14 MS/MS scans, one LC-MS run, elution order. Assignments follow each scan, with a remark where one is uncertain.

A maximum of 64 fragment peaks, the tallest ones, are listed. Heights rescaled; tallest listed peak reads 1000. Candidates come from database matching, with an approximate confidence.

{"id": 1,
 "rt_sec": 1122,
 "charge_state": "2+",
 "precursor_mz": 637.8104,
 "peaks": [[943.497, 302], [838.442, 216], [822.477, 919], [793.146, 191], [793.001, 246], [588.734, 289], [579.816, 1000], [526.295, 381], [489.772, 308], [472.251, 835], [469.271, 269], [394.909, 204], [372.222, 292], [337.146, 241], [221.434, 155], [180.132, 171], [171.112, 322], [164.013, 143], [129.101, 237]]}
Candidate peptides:
1. PTSS[Phospho]PAKGPPQK - 70%
2. PTS[Phospho]SPAKGPPQK - 15%
Protein's organism: Homo sapiens
Explained peaks (first sequence):
129.101 → y1-H2O
171.112 → a2
372.222 → y3
469.271 → y4
489.772 → y10-H3PO4(2+)
526.295 → y5
822.477 → y8

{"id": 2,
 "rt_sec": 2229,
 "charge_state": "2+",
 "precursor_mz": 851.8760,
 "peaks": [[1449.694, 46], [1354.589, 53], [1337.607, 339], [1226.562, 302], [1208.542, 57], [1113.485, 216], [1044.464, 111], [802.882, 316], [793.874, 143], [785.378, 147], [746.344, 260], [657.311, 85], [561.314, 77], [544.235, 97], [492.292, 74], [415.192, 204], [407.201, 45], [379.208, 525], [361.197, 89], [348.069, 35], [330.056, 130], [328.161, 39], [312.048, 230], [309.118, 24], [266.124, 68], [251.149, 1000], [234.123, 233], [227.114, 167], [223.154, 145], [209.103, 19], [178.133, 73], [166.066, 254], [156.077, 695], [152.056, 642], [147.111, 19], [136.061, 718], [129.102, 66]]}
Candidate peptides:
1. LHQLS[Phospho]GSDQLESTAH - 90%
2. LHQLSGS[Phospho]DQLESTAH - 10%
Elemental formula: C67H108N21O29P
Cleavages seen: 10 of 14
Protein's organism: Homo sapiens
Specificity: one end was not made by the enzyme
Explained peaks (first sequence):
156.077 → y1
209.103 → y2-H2O
223.154 → a2
227.114 → y2
251.149 → b2
266.124 → internal HQ
328.161 → y3
361.197 → b3-H2O
379.208 → b3
415.192 → y4
492.292 → b4
544.235 → y5
561.314 → b5-H3PO4
746.344 → y14-H3PO4(2+)
785.378 → y7
802.882 → parent-H3PO4(2+)
1044.464 → y10
1113.485 → y11-H3PO4
1226.562 → y12-H3PO4
1449.694 → b14-H3PO4

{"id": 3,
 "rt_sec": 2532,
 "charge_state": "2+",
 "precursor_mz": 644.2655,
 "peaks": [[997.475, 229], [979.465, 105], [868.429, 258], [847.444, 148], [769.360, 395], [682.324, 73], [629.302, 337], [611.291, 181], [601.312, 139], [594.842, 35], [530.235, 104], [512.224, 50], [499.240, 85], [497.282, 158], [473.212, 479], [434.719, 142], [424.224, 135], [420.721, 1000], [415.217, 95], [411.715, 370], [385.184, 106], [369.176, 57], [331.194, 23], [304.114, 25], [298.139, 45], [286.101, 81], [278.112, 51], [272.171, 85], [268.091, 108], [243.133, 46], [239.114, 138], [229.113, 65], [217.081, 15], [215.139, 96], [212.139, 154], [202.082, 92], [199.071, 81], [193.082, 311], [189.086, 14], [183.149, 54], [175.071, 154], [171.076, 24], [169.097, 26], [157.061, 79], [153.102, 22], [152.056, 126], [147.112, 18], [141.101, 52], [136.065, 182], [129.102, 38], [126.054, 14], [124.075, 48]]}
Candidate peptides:
1. HTFSGVAS[Phospho]VESS - 99%
Elemental formula: C51H79N14O23P
Cleavages seen: 5 of 11
Protein's organism: Bos taurus
Specificity: one end was not made by the enzyme
Explained peaks:
175.071 → y2-H2O
189.086 → internal ES-CO
193.082 → y2
199.071 → internal ES-H2O
217.081 → internal ES
239.114 → b2
304.114 → y3-H2O
385.184 → b8-H3PO4(2+)
434.719 → b9-H3PO4(2+)
473.212 → b4
499.240 → b10-H3PO4(2+)
512.224 → b5-H2O
530.235 → b5
601.312 → a6
611.291 → b6-H2O
629.302 → b6
682.324 → b7-H2O
769.360 → b8-H3PO4
868.429 → b9-H3PO4
997.475 → b10-H3PO4

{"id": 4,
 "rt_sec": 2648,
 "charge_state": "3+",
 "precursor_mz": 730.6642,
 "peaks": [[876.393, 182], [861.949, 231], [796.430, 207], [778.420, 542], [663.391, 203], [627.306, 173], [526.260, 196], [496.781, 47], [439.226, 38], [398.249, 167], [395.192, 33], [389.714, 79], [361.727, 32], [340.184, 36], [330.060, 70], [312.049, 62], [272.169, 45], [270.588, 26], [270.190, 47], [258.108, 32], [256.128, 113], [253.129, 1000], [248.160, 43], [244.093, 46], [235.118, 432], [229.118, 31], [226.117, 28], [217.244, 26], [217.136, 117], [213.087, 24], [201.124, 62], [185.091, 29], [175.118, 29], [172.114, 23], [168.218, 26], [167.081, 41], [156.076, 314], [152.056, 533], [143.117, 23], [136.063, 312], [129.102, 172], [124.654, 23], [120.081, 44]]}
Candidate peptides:
1. IRQPS[Phospho]VDLTDDDQTSSVPH - 99%
Elemental formula: C87H141N26O38P
Cleavages seen: 8 of 18
Protein's organism: Homo sapiens
Specificity: one end was not made by the enzyme
Explained peaks:
156.076 → y1
201.124 → internal DL-CO
226.117 → internal QP
229.118 → internal DL
235.118 → y2-H2O
244.093 → internal DQ
253.129 → y2
270.190 → b2
389.714 → b7-H3PO4(2+)
398.249 → b3
439.226 → y4
496.781 → b9-H3PO4(2+)
526.260 → y5
627.306 → y6
663.391 → b6-H3PO4
778.420 → b7-H3PO4
876.393 → b7

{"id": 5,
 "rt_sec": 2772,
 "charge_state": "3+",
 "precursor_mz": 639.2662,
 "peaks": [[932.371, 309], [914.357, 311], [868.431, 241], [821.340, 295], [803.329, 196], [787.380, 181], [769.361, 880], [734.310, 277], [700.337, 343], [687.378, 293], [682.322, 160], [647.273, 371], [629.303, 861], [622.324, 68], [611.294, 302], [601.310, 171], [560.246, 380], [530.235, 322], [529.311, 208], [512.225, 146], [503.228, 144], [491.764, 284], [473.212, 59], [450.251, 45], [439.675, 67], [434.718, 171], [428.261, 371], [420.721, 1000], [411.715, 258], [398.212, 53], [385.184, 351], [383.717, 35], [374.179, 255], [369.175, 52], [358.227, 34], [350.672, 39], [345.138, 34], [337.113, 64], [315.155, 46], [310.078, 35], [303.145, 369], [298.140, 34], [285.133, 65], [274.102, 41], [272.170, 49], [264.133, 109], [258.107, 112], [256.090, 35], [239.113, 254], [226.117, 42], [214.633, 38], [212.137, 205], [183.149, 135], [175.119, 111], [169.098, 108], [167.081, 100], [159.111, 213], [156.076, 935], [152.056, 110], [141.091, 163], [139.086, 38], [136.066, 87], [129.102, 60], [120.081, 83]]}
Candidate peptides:
1. HTFSGVAS[Phospho]VESSSGEAFH - 98%
Elemental formula: C79H115N22O32P
Cleavages seen: 13 of 17
Protein's organism: Bos taurus
Specificity: one end was not made by the enzyme
Explained peaks:
120.081 → imm(F)
156.076 → y1
239.113 → b2
256.090 → internal SGE-H2O
258.107 → internal GEA
274.102 → internal SGE
285.133 → y2-H2O
303.145 → y2
315.155 → b6(2+)
345.138 → internal SGEA
350.672 → b7(2+)
374.179 → y3
385.184 → b8-H3PO4(2+)
434.718 → b9-H3PO4(2+)
473.212 → b4
503.228 → y4
512.225 → b5-H2O
530.235 → b5
560.246 → y5
601.310 → a6
611.294 → b6-H2O
629.303 → b6
647.273 → y6
682.322 → b7-H2O
700.337 → b7
734.310 → y7
769.361 → b8-H3PO4
803.329 → y8-H2O
821.340 → y8
868.431 → b9-H3PO4
932.371 → y9-H2O

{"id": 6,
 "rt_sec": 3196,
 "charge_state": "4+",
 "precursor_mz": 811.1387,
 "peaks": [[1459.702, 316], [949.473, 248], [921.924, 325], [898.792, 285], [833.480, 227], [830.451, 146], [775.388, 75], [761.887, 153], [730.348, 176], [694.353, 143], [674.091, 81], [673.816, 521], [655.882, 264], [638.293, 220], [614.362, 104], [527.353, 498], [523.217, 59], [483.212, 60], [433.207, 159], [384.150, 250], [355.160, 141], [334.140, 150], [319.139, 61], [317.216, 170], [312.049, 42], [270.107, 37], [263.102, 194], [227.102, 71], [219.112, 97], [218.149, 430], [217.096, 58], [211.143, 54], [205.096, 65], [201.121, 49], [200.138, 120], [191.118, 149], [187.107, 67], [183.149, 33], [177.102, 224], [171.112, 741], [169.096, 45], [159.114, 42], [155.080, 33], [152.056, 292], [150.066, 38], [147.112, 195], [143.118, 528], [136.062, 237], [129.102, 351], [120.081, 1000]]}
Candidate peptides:
1. VAFDPEQKPLHGVLKT[Phospho]PTSS[Phospho]PASS[Phospho]PLVAK - 40%
2. VAFDPEQKPLHGVLKTPTS[Phospho]S[Phospho]PASS[Phospho]PLVAK - 20%
3. VAFDPEQKPLHGVLKT[Phospho]PTS[Phospho]SPASS[Phospho]PLVAK - 10%
4. VAFDPEQKPLHGVLKTPT[Phospho]SS[Phospho]PASS[Phospho]PLVAK - 10%
Explained peaks (first sequence):
120.081 → imm(F)
129.102 → y1-H2O
143.118 → a2
147.112 → y1
159.114 → y3(2+)
169.096 → internal PA
171.112 → b2
183.149 → internal PL-CO
191.118 → internal AF-CO
200.138 → y2-H2O
201.121 → y2-NH3
211.143 → internal PL
218.149 → y2
219.112 → internal AF
227.102 → internal PE
263.102 → internal FD
317.216 → y3
334.140 → internal AFD
355.160 → internal PEQ
433.207 → b4
527.353 → y5
694.353 → y6
949.473 → y9

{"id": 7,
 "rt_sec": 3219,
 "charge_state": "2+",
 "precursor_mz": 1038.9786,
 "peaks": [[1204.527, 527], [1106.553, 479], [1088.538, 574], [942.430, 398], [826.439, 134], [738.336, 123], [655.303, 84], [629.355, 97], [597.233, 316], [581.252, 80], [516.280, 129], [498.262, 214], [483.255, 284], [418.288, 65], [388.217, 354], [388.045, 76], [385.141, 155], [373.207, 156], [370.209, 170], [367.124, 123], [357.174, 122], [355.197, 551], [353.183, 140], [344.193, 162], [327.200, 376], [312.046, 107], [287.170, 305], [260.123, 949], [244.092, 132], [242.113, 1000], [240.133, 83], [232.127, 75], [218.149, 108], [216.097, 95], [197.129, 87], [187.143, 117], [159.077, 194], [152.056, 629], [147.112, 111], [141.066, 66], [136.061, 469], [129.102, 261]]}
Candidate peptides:
1. TGTLQDGTVFDTNIQTS[Phospho]AK - 95%
Elemental formula: C84H138N23O36P
Cleavages seen: 8 of 18
Protein's organism: Homo sapiens
Specificity: one end was not made by the enzyme
Explained peaks:
129.102 → y1-H2O
141.066 → b2-H2O
147.112 → y1
159.077 → b2
216.097 → internal TN
218.149 → y2
232.127 → a3
242.113 → b3-H2O
244.092 → internal QD
260.123 → b3
287.170 → y3-H3PO4
355.197 → b4-H2O
357.174 → internal LQD
373.207 → b4
385.141 → y3
388.217 → y4-H3PO4
483.255 → b5-H2O
516.280 → y5-H3PO4
597.233 → y5-NH3
629.355 → y6-H3PO4
655.303 → b7-H2O
942.430 → y8
1106.553 → y10-H3PO4
1204.527 → y10

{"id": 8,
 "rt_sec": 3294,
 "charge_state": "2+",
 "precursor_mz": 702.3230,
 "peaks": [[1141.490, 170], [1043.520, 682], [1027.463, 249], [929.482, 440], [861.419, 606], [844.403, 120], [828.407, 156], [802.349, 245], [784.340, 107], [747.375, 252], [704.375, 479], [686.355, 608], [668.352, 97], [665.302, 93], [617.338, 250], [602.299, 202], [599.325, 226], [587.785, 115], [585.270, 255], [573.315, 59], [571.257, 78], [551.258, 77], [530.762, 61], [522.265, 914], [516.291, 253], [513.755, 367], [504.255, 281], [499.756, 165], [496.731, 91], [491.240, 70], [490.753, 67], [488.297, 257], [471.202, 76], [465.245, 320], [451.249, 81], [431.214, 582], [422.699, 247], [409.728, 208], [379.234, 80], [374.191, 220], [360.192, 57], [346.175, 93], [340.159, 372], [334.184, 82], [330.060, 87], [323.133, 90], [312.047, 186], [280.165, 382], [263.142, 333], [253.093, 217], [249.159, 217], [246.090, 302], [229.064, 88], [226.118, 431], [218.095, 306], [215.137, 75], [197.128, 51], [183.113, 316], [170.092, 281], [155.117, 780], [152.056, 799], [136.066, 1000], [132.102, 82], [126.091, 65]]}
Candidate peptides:
1. S[Phospho]LPVHTSPQNML - 99%
Elemental formula: C57H95N16O21PS
Cleavages seen: 5 of 11
Protein's organism: Homo sapiens
Specificity: one end was not made by the enzyme
Explained peaks:
132.102 → y1
183.113 → b2-H3PO4
253.093 → a2
263.142 → y2
280.165 → b3-H3PO4
340.159 → internal PQN
379.234 → b4-H3PO4
465.245 → b9-H3PO4(2+)
471.202 → internal PQNM
513.755 → y9(2+)
516.291 → b5-H3PO4
522.265 → b10-H3PO4(2+)
571.257 → b10(2+)
585.270 → y5-NH3
587.785 → b11-H3PO4(2+)
602.299 → y5
617.338 → b6-H3PO4
704.375 → b7-H3PO4
784.340 → b7-H2O
802.349 → b7
929.482 → b9-H3PO4
1027.463 → b9
1043.520 → b10-H3PO4
1141.490 → b10

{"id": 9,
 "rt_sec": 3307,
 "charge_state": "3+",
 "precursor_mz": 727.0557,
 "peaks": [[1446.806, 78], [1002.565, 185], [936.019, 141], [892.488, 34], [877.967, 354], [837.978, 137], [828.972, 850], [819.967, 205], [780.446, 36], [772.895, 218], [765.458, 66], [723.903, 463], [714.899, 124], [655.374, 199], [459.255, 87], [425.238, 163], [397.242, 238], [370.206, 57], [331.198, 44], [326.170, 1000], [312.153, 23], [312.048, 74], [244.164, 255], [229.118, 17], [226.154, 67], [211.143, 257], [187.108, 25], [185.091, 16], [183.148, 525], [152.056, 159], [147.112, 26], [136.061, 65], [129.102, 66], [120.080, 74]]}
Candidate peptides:
1. PLDVPLPSTIRPAS[Phospho]PVAGSPK - 90%
Elemental formula: C95H160N25O31P
Cleavages seen: 9 of 20
Protein's organism: Homo sapiens
Specificity: one end was not made by the enzyme
Explained peaks:
129.102 → y1-H2O
147.112 → y1
183.148 → a2
185.091 → internal PS
211.143 → b2
226.154 → y2-H2O
229.118 → internal LD
244.164 → y2
312.153 → internal DVP
326.170 → b3
331.198 → y3
370.206 → y4-H2O
397.242 → a4
425.238 → b4
459.255 → y5
655.374 → y7
723.903 → y15-H3PO4(2+)
772.895 → y15(2+)
780.446 → y16-H3PO4(2+)
828.972 → y17-H3PO4(2+)
877.967 → y17(2+)
892.488 → y10-H3PO4
936.019 → y19-H3PO4(2+)
1446.806 → y15-H3PO4

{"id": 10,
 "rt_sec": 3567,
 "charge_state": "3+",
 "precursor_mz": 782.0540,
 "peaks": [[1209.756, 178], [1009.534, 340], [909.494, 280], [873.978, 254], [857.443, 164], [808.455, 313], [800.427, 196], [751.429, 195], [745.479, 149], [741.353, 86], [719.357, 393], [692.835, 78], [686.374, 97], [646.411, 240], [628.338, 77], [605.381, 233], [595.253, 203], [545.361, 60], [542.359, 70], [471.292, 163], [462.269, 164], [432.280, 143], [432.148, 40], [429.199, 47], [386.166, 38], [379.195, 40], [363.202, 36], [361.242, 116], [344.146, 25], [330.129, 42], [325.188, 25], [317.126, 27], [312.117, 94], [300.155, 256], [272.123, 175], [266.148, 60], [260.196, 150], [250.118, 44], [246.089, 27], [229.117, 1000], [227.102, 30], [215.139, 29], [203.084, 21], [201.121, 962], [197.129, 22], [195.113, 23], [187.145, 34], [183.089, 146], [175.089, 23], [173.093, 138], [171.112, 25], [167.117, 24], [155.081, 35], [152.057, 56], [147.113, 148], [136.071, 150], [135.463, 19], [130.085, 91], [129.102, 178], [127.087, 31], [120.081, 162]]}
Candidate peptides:
1. VEAEAMNYEGS[Phospho]PIKVTLATLK - 99%
Elemental formula: C100H167N24O36PS
Cleavages seen: 13 of 20
Protein's organism: Homo sapiens
Specificity: one end was not made by the enzyme
Explained peaks:
129.102 → y1-H2O
130.085 → y1-NH3
147.113 → y1
155.081 → internal AT-H2O
173.093 → internal AT
175.089 → internal AM-CO
187.145 → internal TL-CO
197.129 → internal TL-H2O
201.121 → a2
203.084 → internal AM
215.139 → internal TL
229.117 → b2
246.089 → internal MN
260.196 → y2
272.123 → internal AEA
300.155 → b3
312.117 → internal EAE-H2O
317.126 → internal AMN
330.129 → internal EAE
361.242 → y3
429.199 → b4
432.280 → y4
542.359 → y10(2+)
545.361 → y5
605.381 → y12-H3PO4(2+)
646.411 → y6
745.479 → y7
751.429 → y14-H3PO4(2+)
800.427 → y14(2+)
808.455 → y15-H3PO4(2+)
857.443 → y15(2+)
873.978 → y16-H3PO4(2+)
909.494 → y17-H3PO4(2+)
1009.534 → y19-H3PO4(2+)
1209.756 → y12-H3PO4

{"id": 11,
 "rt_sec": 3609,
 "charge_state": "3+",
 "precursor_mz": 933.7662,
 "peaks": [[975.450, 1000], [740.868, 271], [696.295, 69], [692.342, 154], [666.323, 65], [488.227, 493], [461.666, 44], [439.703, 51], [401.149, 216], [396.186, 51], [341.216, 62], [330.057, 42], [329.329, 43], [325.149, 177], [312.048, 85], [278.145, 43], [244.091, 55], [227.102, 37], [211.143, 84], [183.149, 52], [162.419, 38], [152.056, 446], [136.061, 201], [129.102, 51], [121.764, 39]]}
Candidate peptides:
1. GSNEDPILAPSGT[Phospho]PPPTIPPDETFGGR - 25%
2. GS[Phospho]NEDPILAPSGTPPPTIPPDETFGGR - 20%
3. GSNEDPILAPS[Phospho]GTPPPTIPPDETFGGR - 15%
Explained peaks (first sequence):
183.149 → internal PI-CO
211.143 → internal PI
244.091 → internal NE
325.149 → y6-NH3(2+)
439.703 → y8(2+)
488.227 → y9(2+)
666.323 → y6
692.342 → y13(2+)
696.295 → b7-NH3
740.868 → y14(2+)
975.450 → y9

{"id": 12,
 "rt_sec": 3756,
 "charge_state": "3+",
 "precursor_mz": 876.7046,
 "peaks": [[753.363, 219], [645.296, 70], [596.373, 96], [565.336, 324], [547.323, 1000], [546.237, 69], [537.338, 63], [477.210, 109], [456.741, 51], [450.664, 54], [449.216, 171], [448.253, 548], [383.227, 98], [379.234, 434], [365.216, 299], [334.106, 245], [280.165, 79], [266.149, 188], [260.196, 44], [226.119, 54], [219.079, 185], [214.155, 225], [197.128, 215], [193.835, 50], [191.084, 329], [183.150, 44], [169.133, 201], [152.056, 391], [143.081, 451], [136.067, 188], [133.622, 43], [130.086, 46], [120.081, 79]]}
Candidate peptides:
1. SMDMDM[Oxidation]S[Phospho]PLRPQNYLFGC[Carbamidomethyl]ELK - 30%
2. SMDM[Oxidation]DMS[Phospho]PLRPQNYLFGC[Carbamidomethyl]ELK - 15%
3. SMDM[Oxidation]DMSPLRPQNY[Phospho]LFGC[Carbamidomethyl]ELK - 5%
Explained peaks (first sequence):
120.081 → imm(F)
130.086 → y1-NH3
191.084 → a2
219.079 → b2
260.196 → y2
334.106 → b3
753.363 → y6

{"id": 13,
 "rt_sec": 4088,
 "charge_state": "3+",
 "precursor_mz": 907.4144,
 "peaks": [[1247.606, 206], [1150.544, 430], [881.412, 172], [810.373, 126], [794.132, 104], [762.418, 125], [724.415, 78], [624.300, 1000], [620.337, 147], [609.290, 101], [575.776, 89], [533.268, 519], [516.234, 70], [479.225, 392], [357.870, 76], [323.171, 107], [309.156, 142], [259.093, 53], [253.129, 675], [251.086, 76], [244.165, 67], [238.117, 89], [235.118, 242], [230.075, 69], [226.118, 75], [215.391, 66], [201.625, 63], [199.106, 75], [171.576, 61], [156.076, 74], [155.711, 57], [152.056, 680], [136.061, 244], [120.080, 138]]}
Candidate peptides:
1. T[Phospho]PAALAALS[Phospho]LTGSGTPPTAANYPSSSR with an M+1 precursor - 15%
2. T[Phospho]PAALAALSLTGS[Phospho]GTPPTAANYPSSSR with an M+1 precursor - 10%
3. T[Phospho]PAALAALSLTGSGT[Phospho]PPTAANYPSSSR with an M+1 precursor - 10%
4. T[Phospho]PAALAALSLT[Phospho]GSGTPPTAANYPSSSR with an M+1 precursor - 5%
Explained peaks (first sequence):
199.106 → internal TP
323.171 → b4-H3PO4
516.234 → y5-NH3
533.268 → y5
575.776 → y11(2+)
624.300 → y12(2+)
810.373 → y7
881.412 → y8
1150.544 → y11
1247.606 → y12

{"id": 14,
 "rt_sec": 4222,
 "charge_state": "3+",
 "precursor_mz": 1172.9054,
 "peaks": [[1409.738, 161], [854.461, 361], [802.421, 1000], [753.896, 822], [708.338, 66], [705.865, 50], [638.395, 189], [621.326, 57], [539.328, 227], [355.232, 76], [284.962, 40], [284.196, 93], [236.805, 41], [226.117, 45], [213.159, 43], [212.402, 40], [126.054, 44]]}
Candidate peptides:
1. VLAAPPPDS[Phospho]PPAEDVYDVPPPAPDLYDVPPGLR - 60%
2. VLAAPPPDSPPAEDVY[Phospho]DVPPPAPDLYDVPPGLR - 30%
Protein's organism: Homo sapiens
Explained peaks (first sequence):
213.159 → b2
284.196 → b3
355.232 → b4
539.328 → y5
621.326 → y11(2+)
638.395 → y6
753.896 → y14(2+)
802.421 → y15(2+)
1409.738 → y13

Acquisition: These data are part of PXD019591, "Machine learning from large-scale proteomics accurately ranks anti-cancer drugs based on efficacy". organism=Homo sapiens. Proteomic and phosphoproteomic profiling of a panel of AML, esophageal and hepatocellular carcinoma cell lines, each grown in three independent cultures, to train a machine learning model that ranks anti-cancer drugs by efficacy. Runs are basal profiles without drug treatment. Sample conditions: material: cancer cell line. Protease used: trypsin. Mass spectrometer used: Q Exactive Plus.